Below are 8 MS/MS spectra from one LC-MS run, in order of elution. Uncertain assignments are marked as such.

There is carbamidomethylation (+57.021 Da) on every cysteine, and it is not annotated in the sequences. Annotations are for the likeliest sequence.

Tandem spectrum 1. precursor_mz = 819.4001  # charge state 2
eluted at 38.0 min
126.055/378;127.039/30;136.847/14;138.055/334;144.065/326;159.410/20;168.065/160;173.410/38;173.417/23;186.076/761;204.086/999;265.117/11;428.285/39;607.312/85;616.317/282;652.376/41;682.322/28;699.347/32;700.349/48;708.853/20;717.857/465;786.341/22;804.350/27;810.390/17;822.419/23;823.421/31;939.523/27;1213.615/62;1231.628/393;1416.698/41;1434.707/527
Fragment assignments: none
Proposed peptide: not identified

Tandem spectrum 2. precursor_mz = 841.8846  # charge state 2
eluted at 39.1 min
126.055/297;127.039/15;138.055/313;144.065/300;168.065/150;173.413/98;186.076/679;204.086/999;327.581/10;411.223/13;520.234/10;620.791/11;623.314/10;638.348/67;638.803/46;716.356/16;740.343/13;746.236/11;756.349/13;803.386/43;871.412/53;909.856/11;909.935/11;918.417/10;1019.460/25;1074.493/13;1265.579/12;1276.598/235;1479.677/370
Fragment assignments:
ox HexNAc	204.086
ox HexNAc-H2O	186.076
Y1	1479.677
ox HexNAc fragment	138.055
ox HexNAc fragment	144.065
Y0	1276.598
ox HexNAc-2H2O	168.065
Y0++	638.803
y7	803.386
y9	1019.460
y6	716.356
Y1++	740.343
y4	520.234
y8	918.417
Proposed peptide: GVTTDSPVSEER plus O-linked sugar of composition HexNAc2 (+406.159 Da), site not determined (prob. 0.90)

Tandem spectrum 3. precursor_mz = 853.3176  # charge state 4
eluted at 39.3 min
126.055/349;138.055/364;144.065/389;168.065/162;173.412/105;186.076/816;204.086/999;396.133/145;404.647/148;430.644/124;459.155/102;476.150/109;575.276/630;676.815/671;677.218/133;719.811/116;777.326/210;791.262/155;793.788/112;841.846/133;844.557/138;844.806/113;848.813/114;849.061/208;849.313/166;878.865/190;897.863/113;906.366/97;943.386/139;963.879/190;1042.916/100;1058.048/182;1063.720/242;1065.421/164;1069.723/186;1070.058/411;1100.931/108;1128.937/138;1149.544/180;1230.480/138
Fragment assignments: none
Proposed peptide: no confident match

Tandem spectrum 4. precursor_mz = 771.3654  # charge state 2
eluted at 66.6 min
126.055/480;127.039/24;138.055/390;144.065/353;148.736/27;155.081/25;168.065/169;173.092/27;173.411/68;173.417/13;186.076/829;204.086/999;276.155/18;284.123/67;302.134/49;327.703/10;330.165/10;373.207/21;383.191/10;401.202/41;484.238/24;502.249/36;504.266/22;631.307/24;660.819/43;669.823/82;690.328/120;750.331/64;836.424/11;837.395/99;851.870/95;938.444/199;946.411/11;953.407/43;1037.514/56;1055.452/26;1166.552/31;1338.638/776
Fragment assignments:
ox HexNAc	204.086
ox HexNAc-H2O	186.076
Y0	1338.638
ox HexNAc fragment	138.055
ox HexNAc fragment	144.065
y8	938.444
ox HexNAc-2H2O	168.065
y6	690.328
y7	837.395
Y0++	669.823
b3-H2O	284.123
y9	1037.514
b3	302.134
b4	401.202
b5	502.249
y10	1166.552
b2	173.092
b2-H2O	155.081
b6-H2O	631.307
b5-H2O	484.238
y4	504.266
a4	373.207
y2	276.155
b9-H2O	946.411
internal-TEV	330.165
b4-H2O	383.191
Proposed peptide: ATEVTFGEEVEK and O-linked sugar of composition HexNAc1 (+203.079 Da), position not fixed by the fragments (prob. 0.90)

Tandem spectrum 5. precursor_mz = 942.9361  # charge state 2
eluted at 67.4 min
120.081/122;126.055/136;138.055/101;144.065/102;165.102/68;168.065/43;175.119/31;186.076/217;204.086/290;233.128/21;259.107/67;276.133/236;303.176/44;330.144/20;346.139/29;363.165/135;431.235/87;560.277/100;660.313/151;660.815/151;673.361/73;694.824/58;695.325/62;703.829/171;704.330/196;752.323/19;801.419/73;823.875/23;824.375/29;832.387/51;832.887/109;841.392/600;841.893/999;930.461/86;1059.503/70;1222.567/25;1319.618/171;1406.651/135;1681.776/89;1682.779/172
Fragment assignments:
Y0++ isotope	841.893
Y0++	841.392
ox HexNAc	204.086
b2	276.133
ox HexNAc-H2O	186.076
y11++ isotope	704.330
Y0 isotope	1682.779
y11++	703.829
y10	1319.618
y10++ isotope	660.815
y10++	660.313
b3	363.165
y11	1406.651
immonium F	120.081
ox HexNAc fragment	144.065
ox HexNAc fragment	138.055
y4	560.277
Y0	1681.776
y3	431.235
y7	930.461
y5	673.361
y6	801.419
y8	1059.503
b2-NH3	259.107
y11-H2O++ isotope	695.325
y11-H2O++	694.824
y2	303.176
ox HexNAc-2H2O	168.065
y1	175.119
b3-NH3	346.139
y9	1222.567
b6	752.323
Proposed peptide: FQS[+203.0794]PYEEQLEQQR (prob. 0.90)

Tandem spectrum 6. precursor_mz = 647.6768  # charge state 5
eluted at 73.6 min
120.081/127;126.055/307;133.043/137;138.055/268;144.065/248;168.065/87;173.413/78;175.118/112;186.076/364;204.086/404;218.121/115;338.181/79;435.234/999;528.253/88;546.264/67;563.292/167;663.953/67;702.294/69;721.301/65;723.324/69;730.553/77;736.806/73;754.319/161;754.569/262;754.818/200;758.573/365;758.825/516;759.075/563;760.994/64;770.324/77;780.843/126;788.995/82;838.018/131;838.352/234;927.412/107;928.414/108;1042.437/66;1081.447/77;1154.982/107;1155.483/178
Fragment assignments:
y3	435.234
Y0++++ 2nd isotope	759.075
Y0++++ isotope	758.825
ox HexNAc	204.086
Y0++++	758.573
ox HexNAc-H2O	186.076
ox HexNAc fragment	138.055
ox HexNAc fragment	144.065
b20++ isotope	1155.483
y4	563.292
immonium C(cam)	133.043
immonium F	120.081
b14++	780.843
y3++	218.121
y1	175.118
y7 isotope	928.414
b20++	1154.982
y7	927.412
b10++	528.253
ox HexNAc-2H2O	168.065
y2	338.181
b20+++	770.324
b19++	1081.447
b18+++	702.294
y5	723.324
y4-NH3	546.264
b17+++	663.953
y8	1042.437
b19+++	721.301
Proposed peptide: LGPTHSPNHNFQDDYHEDGFCQPYR with O-linked sugar of composition HexNAc1 (+203.079 Da) (unlocalised) (prob. 0.90)

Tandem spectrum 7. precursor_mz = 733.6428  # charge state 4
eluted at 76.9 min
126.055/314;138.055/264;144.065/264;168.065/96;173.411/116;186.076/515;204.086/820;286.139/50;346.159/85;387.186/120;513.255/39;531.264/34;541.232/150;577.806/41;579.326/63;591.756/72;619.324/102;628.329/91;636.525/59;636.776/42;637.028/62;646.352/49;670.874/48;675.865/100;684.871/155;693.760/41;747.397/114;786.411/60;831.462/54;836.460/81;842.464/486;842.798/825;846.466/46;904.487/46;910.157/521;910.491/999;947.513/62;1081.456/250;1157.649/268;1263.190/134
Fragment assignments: none
Proposed peptide: none found

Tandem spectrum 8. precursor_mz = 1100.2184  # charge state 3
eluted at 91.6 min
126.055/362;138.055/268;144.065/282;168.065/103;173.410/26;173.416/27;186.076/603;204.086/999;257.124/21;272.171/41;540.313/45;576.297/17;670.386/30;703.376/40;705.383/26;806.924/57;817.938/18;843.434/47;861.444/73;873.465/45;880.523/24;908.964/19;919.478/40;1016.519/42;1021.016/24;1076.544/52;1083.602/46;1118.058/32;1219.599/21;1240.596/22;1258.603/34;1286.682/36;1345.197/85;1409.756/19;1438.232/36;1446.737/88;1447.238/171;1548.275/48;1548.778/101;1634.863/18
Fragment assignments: none
Proposed peptide: not identified

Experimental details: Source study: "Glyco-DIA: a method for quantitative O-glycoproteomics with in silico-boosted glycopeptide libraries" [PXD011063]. Species sampled: Homo sapiens. Method development for quantitative O-glycoproteomics using data-independent acquisition with a spectral library of core1 O-glycopeptides built from cell lines and human serum. Serum digested with trypsin after RapiGest, reduction and alkylation; C18 cleanup; neuraminidase desialylation; Jacalin lectin weak affinity chromatography for T/Tn glycopeptides; high-pH fractionation; Orbitrap Fusion HCD DDA. Conditions of this sample: material: cells; extract: tryptic digest, VVA lectin enrichment (Tn glycopeptides). Protease for the digest: trypsin. Setup: Orbitrap Fusion, HCD.